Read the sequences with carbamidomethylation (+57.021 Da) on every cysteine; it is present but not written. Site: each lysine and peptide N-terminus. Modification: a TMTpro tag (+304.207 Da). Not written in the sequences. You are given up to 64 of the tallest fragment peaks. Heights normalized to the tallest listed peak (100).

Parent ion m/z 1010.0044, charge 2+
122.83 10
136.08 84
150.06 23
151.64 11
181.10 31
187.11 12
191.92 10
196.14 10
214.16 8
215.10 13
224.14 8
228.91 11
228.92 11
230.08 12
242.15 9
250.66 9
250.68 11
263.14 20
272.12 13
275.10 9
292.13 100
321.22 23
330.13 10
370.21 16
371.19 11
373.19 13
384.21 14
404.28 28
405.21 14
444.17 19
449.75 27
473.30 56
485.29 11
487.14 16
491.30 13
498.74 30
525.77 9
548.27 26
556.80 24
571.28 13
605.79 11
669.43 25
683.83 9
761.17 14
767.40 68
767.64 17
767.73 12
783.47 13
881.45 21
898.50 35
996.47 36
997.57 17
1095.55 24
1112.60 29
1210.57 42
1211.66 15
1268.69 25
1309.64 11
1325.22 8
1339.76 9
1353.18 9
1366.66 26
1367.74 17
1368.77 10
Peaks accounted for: 136.08 = immonium Y; 150.06 = y1; 187.11 = int. DV-28; 214.16 = int. QL-28; 215.10 = int. DV; 230.08 = int. ND; 242.15 = int. QL; 263.14 = y2; 272.12 = int. DVG; 292.13 = int. YQ; 330.13 = int. DVD; 371.19 = int. VDVG; 373.19 = y3-18; 404.28 = b1; 405.21 = int. YQL; 444.17 = int. NDVD; 473.30 = b2-98; 571.28 = b2; 669.43 = b4-98; 767.40 = b4; 783.47 = b5-98; 881.45 = b5; 898.50 = b6-98; 996.47 = b6; 997.57 = b7-98; 1095.55 = b7; 1112.60 = b8-98; 1210.57 = b8; 1211.66 = b9-98; 1268.69 = b10-98; 1309.64 = b9; 1366.66 = b10; 1367.74 = b11-98
Possible identities:
#1 VS[+79.9663]PVNDVDVGVYQLM, high, 99%
PTMs: phosphorylation on S2
Elemental formula: C80[13C]7H141N18[15N]2O30PS
Theoretical neutral mass: 2017.9756 Da
Source protein: Charged multivesicular body protein 7 (Chmp7, Q8R1T1)
Organism: Mus musculus
Precursor neutral mass: 2017.994 Da
Specificity: one end was not made by the enzyme
Stretches of unproven order: P3-V4, V11-Q13

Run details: The sample under study is from Mus musculus. Sample details: material: whole brain; time: postnatal day 21; extract: phosphopeptide immunoaffinity enrichment. The protein sample was treated with trypsin for digestion. Instrument: Orbitrap Fusion (fragmentation by HCD).